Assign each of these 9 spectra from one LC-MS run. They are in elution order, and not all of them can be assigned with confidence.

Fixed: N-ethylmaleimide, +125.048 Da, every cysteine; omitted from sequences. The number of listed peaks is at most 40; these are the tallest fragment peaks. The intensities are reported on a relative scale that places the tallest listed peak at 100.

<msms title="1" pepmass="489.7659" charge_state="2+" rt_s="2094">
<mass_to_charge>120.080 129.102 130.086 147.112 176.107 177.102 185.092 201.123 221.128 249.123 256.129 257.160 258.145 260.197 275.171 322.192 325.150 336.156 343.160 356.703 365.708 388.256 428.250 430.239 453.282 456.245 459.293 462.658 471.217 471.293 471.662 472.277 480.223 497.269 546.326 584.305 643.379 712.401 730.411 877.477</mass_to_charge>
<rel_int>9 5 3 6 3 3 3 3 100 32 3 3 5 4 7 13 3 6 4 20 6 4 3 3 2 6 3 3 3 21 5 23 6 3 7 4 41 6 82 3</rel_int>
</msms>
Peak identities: 120.080 -> imm(F) | 129.102 -> y1-H2O | 130.086 -> y1-NH3 | 147.112 -> y1 | 185.092 -> internal SP | 221.128 -> a2 | 249.123 -> b2 | 256.129 -> internal PSA | 257.160 -> y2-H2O | 258.145 -> y2-NH3 | 275.171 -> y2 | 322.192 -> y6^2 | 336.156 -> b3 | 343.160 -> internal SPSA | 356.703 -> y7-H2O^2 | 365.708 -> y7^2 | 388.256 -> y3 | 430.239 -> y8-H2O^2 | 459.293 -> y4 | 497.269 -> internal PSAIQ | 546.326 -> y5 | 643.379 -> y6 | 712.401 -> y7-H2O | 730.411 -> y7 | 877.477 -> y8
Plausible peptides:
1. TFSPSAIQK, very strong
Mods: none
Backbone bonds with an ion: 8 of 8
Order taken from the database: none

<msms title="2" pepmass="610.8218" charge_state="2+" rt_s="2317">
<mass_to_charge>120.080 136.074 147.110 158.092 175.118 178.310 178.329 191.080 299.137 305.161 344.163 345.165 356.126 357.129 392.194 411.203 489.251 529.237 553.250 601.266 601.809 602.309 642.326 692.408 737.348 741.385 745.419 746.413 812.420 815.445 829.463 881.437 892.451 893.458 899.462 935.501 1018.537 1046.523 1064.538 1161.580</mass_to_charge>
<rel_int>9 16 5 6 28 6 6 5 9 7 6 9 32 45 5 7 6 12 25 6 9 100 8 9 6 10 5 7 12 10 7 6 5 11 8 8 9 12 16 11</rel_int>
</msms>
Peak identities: 120.080 -> imm(F) | 158.092 -> y1-NH3 | 175.118 -> y1 | 305.161 -> y2-NH3 | 392.194 -> y3-NH3 | 529.237 -> b4 | 601.809 -> precursor-H2O^2 | 602.309 -> precursor-NH3^2 | 642.326 -> b5 | 692.408 -> y6 | 741.385 -> b6 | 812.420 -> b7 | 881.437 -> b8-H2O | 899.462 -> b8 | 935.501 -> y8 | 1018.537 -> a9 | 1046.523 -> b9 | 1064.538 -> y9
Plausible peptides:
1. RENEIVASFR, very strong
Mods: none
Backbone bonds with an ion: 8 of 9
Order taken from the database: N3-E4

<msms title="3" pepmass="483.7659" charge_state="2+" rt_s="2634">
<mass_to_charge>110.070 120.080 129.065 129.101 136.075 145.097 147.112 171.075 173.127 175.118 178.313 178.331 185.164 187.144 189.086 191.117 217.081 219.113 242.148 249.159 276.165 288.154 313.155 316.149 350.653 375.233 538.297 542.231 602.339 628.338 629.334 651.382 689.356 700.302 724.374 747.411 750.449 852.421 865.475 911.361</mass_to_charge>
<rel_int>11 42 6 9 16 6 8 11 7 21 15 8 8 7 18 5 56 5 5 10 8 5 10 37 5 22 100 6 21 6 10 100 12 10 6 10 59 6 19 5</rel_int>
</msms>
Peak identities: 136.075 -> imm(Y) | 175.118 -> y1 | 189.086 -> a2 | 217.081 -> b2 | 276.165 -> y2 | 288.154 -> a3 | 316.149 -> b3 | 375.233 -> y3 | 538.297 -> y4 | 651.382 -> y5 | 750.449 -> y6 | 865.475 -> y7
Plausible peptides:
1. TDVLYVTR, very strong
Mods: none
Backbone bonds with an ion: 7 of 7
Order taken from the database: none

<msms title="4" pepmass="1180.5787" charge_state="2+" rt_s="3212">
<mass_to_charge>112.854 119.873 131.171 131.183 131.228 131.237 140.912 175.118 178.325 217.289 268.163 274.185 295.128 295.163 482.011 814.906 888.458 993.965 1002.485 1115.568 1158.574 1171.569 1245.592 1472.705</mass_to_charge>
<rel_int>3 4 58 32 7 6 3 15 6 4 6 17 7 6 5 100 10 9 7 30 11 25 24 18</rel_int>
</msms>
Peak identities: 175.118 -> y1 | 268.163 -> b3-H2O | 274.185 -> y2 | 814.906 -> y15^2 | 888.458 -> b8 | 993.965 -> y18-NH3^2 | 1002.485 -> y18^2 | 1115.568 -> y11 | 1171.569 -> precursor-H2O^2 | 1245.592 -> b11 | 1472.705 -> y14
Plausible peptides:
1. AITAPYDRPMEPAAGISSEEVR, strong
Mods: none
Backbone bonds with an ion: 6 of 21
Order taken from the database: A1-A4, P5-D7, P9-E11, P12-E20

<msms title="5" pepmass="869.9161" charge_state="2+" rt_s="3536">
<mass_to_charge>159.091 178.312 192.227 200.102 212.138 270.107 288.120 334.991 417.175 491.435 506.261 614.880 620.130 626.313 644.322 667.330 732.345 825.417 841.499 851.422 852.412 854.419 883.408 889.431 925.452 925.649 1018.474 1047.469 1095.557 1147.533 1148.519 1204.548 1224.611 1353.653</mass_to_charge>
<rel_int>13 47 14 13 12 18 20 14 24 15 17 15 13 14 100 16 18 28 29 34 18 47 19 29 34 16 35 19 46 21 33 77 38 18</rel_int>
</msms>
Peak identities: 159.091 -> imm(W) | 732.345 -> y14-H2O^2 | 854.419 -> y8 | 925.452 -> y9 | 1095.557 -> y11 | 1204.548 -> b11 | 1224.611 -> y12 | 1353.653 -> y13
Plausible peptides:
1. WAQEEGLAGYVETSAK, strong
Mods: none
Backbone bonds with an ion: 6 of 15
Order taken from the database: W1-Q3, G6-L7, G9-V11, E12-K16

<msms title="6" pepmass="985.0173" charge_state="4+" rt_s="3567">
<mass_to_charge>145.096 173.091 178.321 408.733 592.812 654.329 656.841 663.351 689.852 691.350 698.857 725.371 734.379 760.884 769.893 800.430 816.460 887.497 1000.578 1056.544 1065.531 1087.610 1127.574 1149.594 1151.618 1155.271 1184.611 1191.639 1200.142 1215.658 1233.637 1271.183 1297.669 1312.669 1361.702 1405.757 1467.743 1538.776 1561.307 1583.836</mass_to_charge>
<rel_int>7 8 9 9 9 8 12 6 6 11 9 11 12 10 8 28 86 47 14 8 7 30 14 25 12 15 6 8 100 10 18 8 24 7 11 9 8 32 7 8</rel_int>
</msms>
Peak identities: 145.096 -> a2 | 173.091 -> b2 | 408.733 -> y8^2 | 654.329 -> b14-H2O^2 | 689.852 -> b15-H2O^2 | 698.857 -> b15^2 | 725.371 -> b16-H2O^2 | 734.379 -> b16^2 | 760.884 -> b17-H2O^2 | 769.893 -> b17^2 | 800.430 -> y23^3 | 816.460 -> y8 | 887.497 -> y9 | 1000.578 -> y10 | 1056.544 -> b11 | 1087.610 -> y11 | 1127.574 -> b12 | 1149.594 -> b24^2 | 1151.618 -> y22^2 | 1155.271 -> y35^3 | 1191.639 -> y23-NH3^2 | 1200.142 -> y23^2 | 1215.658 -> y12 | 1233.637 -> b26^2 | 1271.183 -> y25^2 | 1297.669 -> b27^2 | 1361.702 -> b28^2 | 1405.757 -> y28^2 | 1467.743 -> b16 | 1538.776 -> b17 | 1561.307 -> b32^2
Plausible peptides:
1. TASTLSSSIAHAPTAAAPPPRPSQPAQQQSIAPPAFVASK, strong
Mods: none
Backbone bonds with an ion: 16 of 39
Order taken from the database: T1-A2, S3-L5, S6-H11, P13-A15, P19-Q24, P25-A26, P33-K40

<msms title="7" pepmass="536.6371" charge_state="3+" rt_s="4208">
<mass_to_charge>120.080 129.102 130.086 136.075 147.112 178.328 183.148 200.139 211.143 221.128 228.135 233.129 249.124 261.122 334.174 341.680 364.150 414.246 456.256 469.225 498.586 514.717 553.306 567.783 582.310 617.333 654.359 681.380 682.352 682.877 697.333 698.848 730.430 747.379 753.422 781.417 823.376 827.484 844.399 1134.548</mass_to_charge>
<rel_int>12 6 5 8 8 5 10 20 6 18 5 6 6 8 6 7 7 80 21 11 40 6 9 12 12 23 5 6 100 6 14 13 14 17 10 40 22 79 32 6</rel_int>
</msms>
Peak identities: 129.102 -> y1-H2O | 130.086 -> y1-NH3 | 147.112 -> y1 | 183.148 -> internal PL-CO | 211.143 -> internal PL | 341.680 -> b6^2 | 414.246 -> y7^2 | 456.256 -> b4 | 469.225 -> internal PLEE | 553.306 -> b5 | 582.310 -> internal PLEEI | 654.359 -> a6 | 681.380 -> internal PLEEIV | 682.352 -> b6 | 730.430 -> y6 | 753.422 -> a7 | 781.417 -> b7 | 827.484 -> y7
Plausible peptides:
1. ARIDPEVPLEEIVK, strong
Mods: none
Backbone bonds with an ion: 6 of 13
Order taken from the database: A1-D4, L9-V13

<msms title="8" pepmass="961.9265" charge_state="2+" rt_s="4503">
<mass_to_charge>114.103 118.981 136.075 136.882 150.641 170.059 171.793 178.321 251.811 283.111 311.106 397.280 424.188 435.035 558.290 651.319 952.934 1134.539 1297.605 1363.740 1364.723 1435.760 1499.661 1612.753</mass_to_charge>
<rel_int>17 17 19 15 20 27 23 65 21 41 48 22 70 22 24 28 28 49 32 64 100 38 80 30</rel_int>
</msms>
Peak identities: 136.075 -> imm(Y) | 283.111 -> a2 | 311.106 -> b2 | 424.188 -> b3 | 1134.539 -> y10 | 1297.605 -> y11 | 1499.661 -> y13 | 1612.753 -> y14
Plausible peptides:
1. M(ox)YLSDYTSAIADEWNK, weak
2. M(ox)YLSDYTSALADEWNK, weak

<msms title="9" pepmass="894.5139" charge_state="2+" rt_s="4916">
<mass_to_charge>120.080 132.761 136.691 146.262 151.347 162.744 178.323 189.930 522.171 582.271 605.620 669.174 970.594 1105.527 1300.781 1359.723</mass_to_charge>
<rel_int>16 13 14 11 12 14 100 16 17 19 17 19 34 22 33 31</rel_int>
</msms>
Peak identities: 970.594 -> y9 | 1300.781 -> y13
Plausible peptides:
1. VTSSLSSGVVLVQLVGSR, weak

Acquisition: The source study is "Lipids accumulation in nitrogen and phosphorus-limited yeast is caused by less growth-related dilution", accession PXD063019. Species listed for the study: Yarrowia lipolytica and Rhodotorula toruloides. Sample details: strain: IFO0880; material: cells; method: label-free data-dependent acquisition, Orbitrap Fusion Lumos. Digest: trypsin. Fragmented using HCD.